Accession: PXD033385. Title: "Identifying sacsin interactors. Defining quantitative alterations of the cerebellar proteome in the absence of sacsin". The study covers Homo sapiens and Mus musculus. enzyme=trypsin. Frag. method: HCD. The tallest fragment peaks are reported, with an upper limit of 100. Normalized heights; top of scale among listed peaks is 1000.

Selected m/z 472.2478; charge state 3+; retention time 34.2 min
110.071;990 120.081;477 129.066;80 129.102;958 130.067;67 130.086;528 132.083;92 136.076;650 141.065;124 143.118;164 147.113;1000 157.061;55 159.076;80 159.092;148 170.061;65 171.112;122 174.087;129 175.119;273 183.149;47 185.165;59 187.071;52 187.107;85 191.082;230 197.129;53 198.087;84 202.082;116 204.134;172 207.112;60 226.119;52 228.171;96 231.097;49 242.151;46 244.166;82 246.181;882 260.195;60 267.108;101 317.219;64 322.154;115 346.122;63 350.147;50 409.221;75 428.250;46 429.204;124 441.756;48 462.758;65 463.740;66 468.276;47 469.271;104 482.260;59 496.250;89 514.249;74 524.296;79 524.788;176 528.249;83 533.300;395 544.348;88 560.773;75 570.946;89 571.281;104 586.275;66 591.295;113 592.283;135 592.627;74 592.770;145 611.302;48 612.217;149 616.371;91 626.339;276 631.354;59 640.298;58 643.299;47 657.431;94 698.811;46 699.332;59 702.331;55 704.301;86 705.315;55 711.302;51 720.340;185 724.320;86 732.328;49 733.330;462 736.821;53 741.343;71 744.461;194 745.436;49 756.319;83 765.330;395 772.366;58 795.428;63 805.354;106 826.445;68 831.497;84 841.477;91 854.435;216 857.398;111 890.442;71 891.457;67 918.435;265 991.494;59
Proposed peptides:
#1 YWQIQLDRHR, 98%
Molecular formula: C64H95N21O16 | Monoisotopic mass: 1413.7266 Da | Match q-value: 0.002 | Order not shown by the fragments: Q5-D7, R8-H9
What each peak is: imm(H) (110.071) | imm(Y) (136.076) | imm(W) (159.092) | y(1) (175.119) | a(2) (322.154) | b(2) (350.147) | y(3) (468.276) | y(7)++ (469.271) | y(8)-H2O++ (524.296) | y(8)-NH3++ (524.788) | y(8)++ (533.300) | b(4) (591.295) | y(9)++ (626.339) | b(5)-NH3 (702.331)